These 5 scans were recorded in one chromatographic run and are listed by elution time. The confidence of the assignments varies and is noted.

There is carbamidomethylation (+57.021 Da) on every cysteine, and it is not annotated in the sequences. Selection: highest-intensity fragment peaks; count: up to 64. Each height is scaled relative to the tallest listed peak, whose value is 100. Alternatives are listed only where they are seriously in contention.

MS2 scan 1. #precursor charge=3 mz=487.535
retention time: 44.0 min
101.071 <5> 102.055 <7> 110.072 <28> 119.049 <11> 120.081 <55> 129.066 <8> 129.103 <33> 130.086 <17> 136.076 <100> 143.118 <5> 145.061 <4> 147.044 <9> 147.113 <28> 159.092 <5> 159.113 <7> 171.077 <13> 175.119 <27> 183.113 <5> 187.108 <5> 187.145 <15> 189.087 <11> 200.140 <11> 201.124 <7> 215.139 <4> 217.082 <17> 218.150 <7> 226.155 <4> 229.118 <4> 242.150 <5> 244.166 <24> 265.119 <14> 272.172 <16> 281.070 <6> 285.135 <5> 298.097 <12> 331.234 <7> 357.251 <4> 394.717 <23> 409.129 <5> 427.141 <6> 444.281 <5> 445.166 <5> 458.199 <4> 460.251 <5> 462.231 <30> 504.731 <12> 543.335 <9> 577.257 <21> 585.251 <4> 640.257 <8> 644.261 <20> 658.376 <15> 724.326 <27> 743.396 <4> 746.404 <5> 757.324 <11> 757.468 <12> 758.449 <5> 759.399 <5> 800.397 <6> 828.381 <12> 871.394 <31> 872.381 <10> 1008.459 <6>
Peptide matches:
#1 YECHFFN[Deamidated]GTER	0.99
Cleavages seen: 6 of 10
Order not shown by the fragments: Y1-C3, G8-E10
Ion assignments:
m/z 136.076: imm(Y)
m/z 120.081: imm(F)
m/z 871.394: y7
m/z 462.231: y4
m/z 110.072: imm(H)
m/z 175.119: y1
m/z 724.326: y6
m/z 577.257: y5
m/z 265.119: a2
m/z 504.731: y8^2+
m/z 298.097: int. CH
m/z 640.257: y10-18^2+
m/z 102.055: imm(E)
m/z 427.141: int. ECH
m/z 1008.459: y8
m/z 409.129: int. ECH-18
m/z 285.135: int. HF
m/z 445.166: int. CHF

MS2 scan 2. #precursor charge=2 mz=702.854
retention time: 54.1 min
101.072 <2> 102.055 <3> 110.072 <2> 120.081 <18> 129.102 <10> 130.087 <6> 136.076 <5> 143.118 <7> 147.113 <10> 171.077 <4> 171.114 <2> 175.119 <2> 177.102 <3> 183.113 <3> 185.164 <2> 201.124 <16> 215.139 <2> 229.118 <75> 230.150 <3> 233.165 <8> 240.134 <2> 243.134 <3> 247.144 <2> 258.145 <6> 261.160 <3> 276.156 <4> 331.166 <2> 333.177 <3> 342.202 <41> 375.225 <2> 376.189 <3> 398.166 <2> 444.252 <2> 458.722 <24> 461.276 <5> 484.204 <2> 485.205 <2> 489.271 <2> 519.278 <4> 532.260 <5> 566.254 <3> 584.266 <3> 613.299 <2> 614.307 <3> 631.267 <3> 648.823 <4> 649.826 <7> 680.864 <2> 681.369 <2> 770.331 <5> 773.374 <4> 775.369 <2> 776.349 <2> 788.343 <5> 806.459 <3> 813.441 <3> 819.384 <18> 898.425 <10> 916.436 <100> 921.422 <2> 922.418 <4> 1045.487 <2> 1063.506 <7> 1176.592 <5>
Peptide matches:
#1 VELFPN[Deamidated]GQSVGEK	0.90
#2 VELFPNGQ[Deamidated]SVGEK	0.10
Cleavages seen: 8 of 12
Order not shown by the fragments: V1-E2, N6-Q8, S9-V10
Ion assignments under the best match:
m/z 916.436: y9
m/z 229.118: b2
m/z 342.202: b3
m/z 458.722: y9^2+
m/z 120.081: imm(F)
m/z 819.384: y8
m/z 201.124: a2
m/z 129.102: y1-18
m/z 898.425: y9-18
m/z 147.113: y1
m/z 233.165: int. LF-28
m/z 1063.506: y10
m/z 258.145: y2-18
m/z 130.087: y1-17
m/z 461.276: a4
m/z 532.260: y10^2+
m/z 1176.592: y11
m/z 519.278: y5
m/z 276.156: y2
m/z 243.134: int. EL
m/z 333.177: y3
m/z 102.055: imm(E)
m/z 261.160: int. LF
m/z 584.266: int. PN[Deamidated]GQSV
m/z 398.166: int. PN[Deamidated]GQ
m/z 101.072: imm(Q)
m/z 1045.487: y10-18
m/z 489.271: b4
m/z 215.139: int. EL-28

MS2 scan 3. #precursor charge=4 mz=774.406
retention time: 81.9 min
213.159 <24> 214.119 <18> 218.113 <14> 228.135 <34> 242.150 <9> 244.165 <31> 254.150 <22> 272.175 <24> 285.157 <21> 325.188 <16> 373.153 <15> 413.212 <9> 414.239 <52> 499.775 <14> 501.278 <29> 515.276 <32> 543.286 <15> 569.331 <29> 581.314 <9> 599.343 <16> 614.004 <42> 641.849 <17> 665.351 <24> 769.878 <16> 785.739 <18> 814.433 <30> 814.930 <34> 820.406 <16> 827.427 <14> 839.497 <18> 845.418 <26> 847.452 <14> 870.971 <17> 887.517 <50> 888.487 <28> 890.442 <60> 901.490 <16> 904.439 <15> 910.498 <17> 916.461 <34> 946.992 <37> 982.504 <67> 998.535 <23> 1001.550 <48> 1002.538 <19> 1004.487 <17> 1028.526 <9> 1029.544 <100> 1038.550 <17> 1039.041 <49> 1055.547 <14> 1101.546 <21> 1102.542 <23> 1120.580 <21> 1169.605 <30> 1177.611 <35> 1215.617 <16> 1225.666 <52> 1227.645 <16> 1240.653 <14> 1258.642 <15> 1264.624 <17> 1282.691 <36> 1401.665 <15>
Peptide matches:
#1 GAVWLNVNYLALGALHHYGHLEGPHQAR via the M+1 peak	0.85
Cleavages seen: 12 of 27
Order not shown by the fragments: G1-V3, W4-V7, G13-L15, G19-E22, G23-R28
Ion assignments:
m/z 982.504: y18^2+
m/z 890.442: y16^2+
m/z 1039.041: y19^2+
m/z 946.992: y17^2+
m/z 1177.611: y21^2+
m/z 228.135: b3
m/z 665.351: y6
m/z 1102.542: y10 M+1
m/z 1101.546: y10
m/z 1120.580: y20^2+
m/z 1264.624: y11
m/z 769.878: y13^2+
m/z 1401.665: y12
m/z 242.150: int. ALG

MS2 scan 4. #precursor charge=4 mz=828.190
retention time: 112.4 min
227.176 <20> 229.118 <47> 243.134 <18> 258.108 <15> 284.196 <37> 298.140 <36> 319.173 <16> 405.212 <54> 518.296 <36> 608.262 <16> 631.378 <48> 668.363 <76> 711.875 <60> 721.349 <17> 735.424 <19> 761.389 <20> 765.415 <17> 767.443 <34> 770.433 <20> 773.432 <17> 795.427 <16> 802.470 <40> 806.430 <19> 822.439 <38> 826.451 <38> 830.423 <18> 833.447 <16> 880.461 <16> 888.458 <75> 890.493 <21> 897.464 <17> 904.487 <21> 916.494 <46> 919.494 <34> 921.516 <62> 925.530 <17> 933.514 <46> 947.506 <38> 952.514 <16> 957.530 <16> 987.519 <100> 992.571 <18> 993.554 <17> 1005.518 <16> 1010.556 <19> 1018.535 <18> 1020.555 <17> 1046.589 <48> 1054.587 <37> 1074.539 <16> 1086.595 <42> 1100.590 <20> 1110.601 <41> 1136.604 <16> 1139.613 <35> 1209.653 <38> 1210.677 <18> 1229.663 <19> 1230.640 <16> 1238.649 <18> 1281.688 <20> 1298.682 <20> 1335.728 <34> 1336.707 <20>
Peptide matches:
#1 RNELFLDVLESVNLLMSPQGQVLSAHVSGR via the M+1 peak	0.65
#2 RNELFLDVLESVN[Deamidated]LLMSPQGQVLSAHVSGR	0.25
Ion assignments under the best match:
m/z 987.519: b8
m/z 668.363: y13^2+
m/z 888.458: b7
m/z 711.875: y14^2+
m/z 405.212: y8-17^2+
m/z 1110.601: y11
m/z 947.506: y18^2+
m/z 826.451: y8
m/z 518.296: y10-18^2+
m/z 1335.728: y13
m/z 890.493: y17^2+
m/z 1298.682: b23^2+
m/z 1100.590: b9
m/z 1229.663: b10
m/z 1238.649: y12
m/z 925.530: y9
m/z 765.415: b13^2+
m/z 773.432: b6
m/z 319.173: y3

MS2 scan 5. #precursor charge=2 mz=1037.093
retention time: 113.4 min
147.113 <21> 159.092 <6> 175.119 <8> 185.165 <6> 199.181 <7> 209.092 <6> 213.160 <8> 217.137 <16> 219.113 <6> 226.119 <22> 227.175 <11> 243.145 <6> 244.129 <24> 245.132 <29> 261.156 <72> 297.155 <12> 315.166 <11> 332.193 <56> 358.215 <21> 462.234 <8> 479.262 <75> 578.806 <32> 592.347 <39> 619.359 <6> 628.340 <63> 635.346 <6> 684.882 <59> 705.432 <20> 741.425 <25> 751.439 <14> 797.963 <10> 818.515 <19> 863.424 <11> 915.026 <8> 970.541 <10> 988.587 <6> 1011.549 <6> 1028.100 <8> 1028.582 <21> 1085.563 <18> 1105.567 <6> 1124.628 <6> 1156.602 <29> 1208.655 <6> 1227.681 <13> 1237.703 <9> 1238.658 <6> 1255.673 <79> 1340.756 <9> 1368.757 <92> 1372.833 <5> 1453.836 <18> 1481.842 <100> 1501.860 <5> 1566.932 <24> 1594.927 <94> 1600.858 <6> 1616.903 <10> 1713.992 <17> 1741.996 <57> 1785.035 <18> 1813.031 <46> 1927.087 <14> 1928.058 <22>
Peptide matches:
#1 MLLVDELRDAVLLLFANK	0.99
Cleavages seen: 15 of 17
Order not shown by the fragments: M1-L2, L7-R8
Ion assignments:
m/z 1481.842: b13
m/z 1594.927: b14
m/z 1368.757: b12
m/z 1255.673: b11
m/z 479.262: y4
m/z 261.156: y2
m/z 628.340: b11^2+
m/z 684.882: b12^2+
m/z 1741.996: b15
m/z 332.193: y3
m/z 1813.031: b16
m/z 592.347: y5
m/z 578.806: b10^2+
m/z 1156.602: b10
m/z 245.132: b2
m/z 741.425: b13^2+
m/z 1566.932: a14
m/z 244.129: y2-17
m/z 147.113: y1
m/z 1028.582: prec-17^2+
m/z 358.215: b3
m/z 705.432: y6
m/z 818.515: y7
m/z 1785.035: a16
m/z 1085.563: b9
m/z 1713.992: a15
m/z 217.137: a2
m/z 1927.087: b17
m/z 751.439: y13^2+
m/z 1227.681: a11
m/z 227.175: int. LL
m/z 315.166: y3-17
m/z 1616.903: y14
m/z 797.963: b14^2+
m/z 970.541: b8
m/z 1340.756: a12
m/z 213.160: int. LV
m/z 915.026: y16^2+
m/z 462.234: y4-17
m/z 199.181: int. LL-28
m/z 185.165: int. LV-28
m/z 243.145: y2-18
m/z 1238.658: b11-17
m/z 219.113: int. FA
m/z 1372.833: y12

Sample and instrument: The sample is from Homo sapiens. Sample details: material: lung tissue; clinical group: lung adenocarcinoma tumor; method: nanoLC-MS/MS, Q Exactive Plus, data-dependent, label-free. Protein digestion was performed with trypsin. The technique used to fragment the peptides was HCD.